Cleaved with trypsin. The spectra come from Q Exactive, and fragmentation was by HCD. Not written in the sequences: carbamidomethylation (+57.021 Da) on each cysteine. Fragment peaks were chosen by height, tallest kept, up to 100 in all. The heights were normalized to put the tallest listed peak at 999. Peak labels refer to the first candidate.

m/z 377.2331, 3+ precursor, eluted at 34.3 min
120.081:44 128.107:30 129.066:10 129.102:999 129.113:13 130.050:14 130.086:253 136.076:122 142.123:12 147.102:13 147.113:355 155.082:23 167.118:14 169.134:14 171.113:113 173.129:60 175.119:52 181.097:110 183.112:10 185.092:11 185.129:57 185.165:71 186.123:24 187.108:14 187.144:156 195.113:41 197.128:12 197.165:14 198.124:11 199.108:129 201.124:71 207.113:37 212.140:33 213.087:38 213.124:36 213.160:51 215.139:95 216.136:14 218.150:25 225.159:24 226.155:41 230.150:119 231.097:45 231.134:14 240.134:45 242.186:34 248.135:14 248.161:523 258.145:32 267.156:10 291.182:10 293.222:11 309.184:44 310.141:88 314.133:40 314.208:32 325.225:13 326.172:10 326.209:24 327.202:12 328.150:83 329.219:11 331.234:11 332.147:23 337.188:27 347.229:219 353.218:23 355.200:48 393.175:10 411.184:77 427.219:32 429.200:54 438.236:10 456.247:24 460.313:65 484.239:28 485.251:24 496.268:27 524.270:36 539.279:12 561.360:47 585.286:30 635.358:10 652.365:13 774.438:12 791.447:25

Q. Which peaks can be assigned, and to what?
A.
129.102  y1-H2O
248.161  y2
147.113  y1
130.086  y1-NH3
347.229  y3
230.150  y2-H2O
310.141  int(PTE-H2O)
328.150  int(PTE)
460.313  y4
429.200  int(PTET)
561.360  y5
314.133  int(TET-H2O)
242.186  b2
314.208  int(TLV)
337.188  y6-NH3²⁺
791.447  y7
456.247  int(KPTE)
225.159  b2-NH3
332.147  int(TET)
231.134  y2-NH3
652.365  b6-H2O
327.202  int(KPT)
329.219  y3-H2O

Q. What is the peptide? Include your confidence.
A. LKPTETLVTK - secure, 99%

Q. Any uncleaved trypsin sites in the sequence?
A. The peptide contains none.